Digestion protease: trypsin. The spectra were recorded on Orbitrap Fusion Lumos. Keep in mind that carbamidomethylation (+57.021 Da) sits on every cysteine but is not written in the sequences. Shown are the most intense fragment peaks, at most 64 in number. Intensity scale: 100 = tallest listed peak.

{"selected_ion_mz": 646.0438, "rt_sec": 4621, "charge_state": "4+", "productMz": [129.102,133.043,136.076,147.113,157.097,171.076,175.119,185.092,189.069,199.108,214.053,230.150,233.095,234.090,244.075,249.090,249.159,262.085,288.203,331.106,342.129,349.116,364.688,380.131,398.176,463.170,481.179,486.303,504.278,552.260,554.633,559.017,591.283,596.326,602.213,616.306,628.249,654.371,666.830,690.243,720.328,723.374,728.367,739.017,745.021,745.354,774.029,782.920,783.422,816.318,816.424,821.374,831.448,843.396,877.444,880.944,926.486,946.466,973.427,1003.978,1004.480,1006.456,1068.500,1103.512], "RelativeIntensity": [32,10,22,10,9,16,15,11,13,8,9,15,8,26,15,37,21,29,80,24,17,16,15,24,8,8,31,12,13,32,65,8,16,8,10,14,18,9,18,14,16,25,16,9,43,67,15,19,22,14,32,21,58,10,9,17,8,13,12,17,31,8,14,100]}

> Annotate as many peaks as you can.
175.119 y1 +R, 288.203 y2 +I, 504.278 y4 +TD, 728.367 y6 +SH, 364.688 y6++, 843.396 y7 +D, 1006.456 y8 +Y, 1103.512 y9 +P, 552.260 y9++, 616.306 y10++ +K, 666.830 y11++ +T, 723.374 y12++ +L, 816.424 y14++ +SV, 880.944 y15++ +E, 946.466 y16++ +M, 1003.978 y17++ +D, 1068.500 y18++ +E, 745.021 y19+++ +P, 559.017 y19++++, 774.029 y20+++ +S, 262.085 b2 +CT, 349.116 b3 +S, 690.243 b6 +PED, 244.075 b2-H2O, 331.106 b3-H2O, 133.043 a1, 234.090 a2, 157.097 internal SP-CO, 185.092 internal SP, 230.150 internal TK, 342.129 internal PED, 602.213 internal PEDME, 136.076 imm Y, 745.354 y19+++ iso1, 1004.480 y17++ iso1

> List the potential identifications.
CTSPEDMESVLTKPYDSHTDIR
Confidence: 99%